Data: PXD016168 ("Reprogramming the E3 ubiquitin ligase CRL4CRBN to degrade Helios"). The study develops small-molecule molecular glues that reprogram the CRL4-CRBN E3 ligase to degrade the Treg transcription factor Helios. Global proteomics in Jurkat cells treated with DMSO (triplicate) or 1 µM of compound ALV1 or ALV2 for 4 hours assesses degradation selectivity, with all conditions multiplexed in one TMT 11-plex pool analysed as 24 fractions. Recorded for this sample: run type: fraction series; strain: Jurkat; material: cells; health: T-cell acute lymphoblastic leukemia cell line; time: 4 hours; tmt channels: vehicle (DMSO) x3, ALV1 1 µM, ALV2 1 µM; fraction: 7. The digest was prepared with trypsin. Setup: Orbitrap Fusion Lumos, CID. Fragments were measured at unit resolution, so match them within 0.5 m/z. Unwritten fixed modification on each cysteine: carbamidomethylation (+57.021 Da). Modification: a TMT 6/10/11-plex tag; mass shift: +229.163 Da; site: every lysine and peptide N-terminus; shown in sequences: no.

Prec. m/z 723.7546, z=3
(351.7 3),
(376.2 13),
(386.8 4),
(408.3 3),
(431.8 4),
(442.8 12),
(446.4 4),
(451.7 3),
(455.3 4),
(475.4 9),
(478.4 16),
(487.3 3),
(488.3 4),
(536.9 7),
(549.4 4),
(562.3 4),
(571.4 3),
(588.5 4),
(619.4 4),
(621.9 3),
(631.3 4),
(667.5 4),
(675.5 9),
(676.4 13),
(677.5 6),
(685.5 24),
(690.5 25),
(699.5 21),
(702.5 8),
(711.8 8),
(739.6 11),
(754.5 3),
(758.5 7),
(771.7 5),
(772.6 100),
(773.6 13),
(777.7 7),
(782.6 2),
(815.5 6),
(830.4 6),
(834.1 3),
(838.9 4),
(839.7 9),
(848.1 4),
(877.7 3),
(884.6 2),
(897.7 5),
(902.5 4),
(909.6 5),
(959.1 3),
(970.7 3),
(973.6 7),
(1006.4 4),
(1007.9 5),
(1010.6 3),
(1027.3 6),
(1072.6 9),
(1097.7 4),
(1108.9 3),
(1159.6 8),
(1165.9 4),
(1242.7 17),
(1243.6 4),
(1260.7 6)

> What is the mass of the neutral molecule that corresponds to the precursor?
The expression (m/z − 1.00728) × 3 evaluates to 2168.242 Da.

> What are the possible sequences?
{"CLQALSAVSTHPSIVK": 0.99}

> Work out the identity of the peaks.
y(1)+ +K (376.2), y(2)+ +V (475.4), y(3)+ +I (588.5), y(4)+ +S (675.5), y(5)+ +P (772.6), y(5)++ (386.8), y(6)+ +H (909.6), y(6)++ (455.3), y(7)+ +T (1010.6), y(8)+ +S (1097.7), y(8)++ (549.4), y(14)++ (834.1), b(3)+ +CLQ (631.3), b(4)+ +A (702.5), b(5)+ +L (815.5), b(6)+ +S (902.5), b(7)+ +A (973.6), b(8)+ +V (1072.6), b(8)++ (536.9), b(9)+ +S (1159.6), b(10)+ +T (1260.7), b(11)++ +H (699.5), b(14)++ +PSI (848.1), b(15)++ +V (897.7), y(5)-H2O+ (754.5), b(4)-NH3+ (685.5), b(6)-H2O+ (884.6), b(10)-H2O+ (1242.7), b(11)-H2O++ (690.5), y(5)+ iso1 (773.6)